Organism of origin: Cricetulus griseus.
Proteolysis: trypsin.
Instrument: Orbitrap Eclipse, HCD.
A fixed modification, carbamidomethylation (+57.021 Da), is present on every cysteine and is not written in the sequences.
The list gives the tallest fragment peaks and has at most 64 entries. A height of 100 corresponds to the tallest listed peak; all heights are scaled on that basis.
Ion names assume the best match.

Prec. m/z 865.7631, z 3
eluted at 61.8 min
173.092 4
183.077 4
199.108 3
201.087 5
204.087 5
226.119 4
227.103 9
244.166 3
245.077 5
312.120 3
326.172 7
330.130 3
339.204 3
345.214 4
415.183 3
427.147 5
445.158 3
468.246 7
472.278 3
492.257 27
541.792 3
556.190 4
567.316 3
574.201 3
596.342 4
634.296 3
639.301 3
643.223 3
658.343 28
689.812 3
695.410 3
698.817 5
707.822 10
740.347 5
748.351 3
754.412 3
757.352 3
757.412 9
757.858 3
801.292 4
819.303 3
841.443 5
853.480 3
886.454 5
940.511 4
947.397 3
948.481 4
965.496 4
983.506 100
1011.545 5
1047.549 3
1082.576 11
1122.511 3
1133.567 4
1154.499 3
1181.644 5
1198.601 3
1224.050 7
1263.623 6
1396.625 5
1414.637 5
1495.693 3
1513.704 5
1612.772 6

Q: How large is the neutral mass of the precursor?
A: Take the m/z, subtract 1.00728, multiply what remains by 3, and you get 2594.267 Da.

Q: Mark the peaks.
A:
| m/z | ion |
|---|---|
| 244.166 | y2+ |
| 345.214 | y3+ |
| 658.343 | y6+ |
| 757.412 | y7+ |
| 886.454 | y8+ |
| 983.506 | y9+ |
| 492.257 | y9++ |
| 1082.576 | y10+ |
| 541.792 | y10++ |
| 1181.644 | y11+ |
| 1011.545 | y19++ |
| 201.087 | b2+ |
| 330.130 | b3+ |
| 445.158 | b4+ |
| 574.201 | b5+ |
| 819.303 | b8+ |
| 947.397 | b9+ |
| 1414.637 | b13+ |
| 707.822 | b13++ |
| 1513.704 | b14+ |
| 757.352 | b14++ |
| 1612.772 | b15+ |
| 965.496 | y9-H2O+ |
| 183.077 | b2-H2O+ |
| 312.120 | b3-H2O+ |
| 427.147 | b4-H2O+ |
| 556.190 | b5-H2O+ |
| 643.223 | b6-H2O+ |
| 801.292 | b8-H2O+ |
| 1154.499 | b11-H2O+ |
| 634.296 | b12-H2O++ |
| 1396.625 | b13-H2O+ |
| 698.817 | b13-H2O++ |
| 1495.693 | b14-H2O+ |
| 748.351 | b14-H2O++ |
| 173.092 | a2+ |
| 199.108 | int. PT |
| 226.119 | int. PQ |
| 227.103 | int. PE |
| 245.077 | int. ED |
| 326.172 | int. VPE |
| 339.204 | int. PQL |
| 415.183 | int. PTDT |
| 468.246 | int. PQLE |
| 567.316 | int. PQLEV |
| 639.301 | int. PEVPTD |
| 757.858 | b14++ isotope |

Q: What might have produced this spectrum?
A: EAEDESGTKPQLEVVPEVPTDTPK (prob. 99%)
Probable second peptide in the scan: NSGPISEVNAGFSPEVK, 2+, precursor 866.43. Ions: y4+ 472.278, y9+ 948.481, y10+ 1047.549, y12+ 1263.623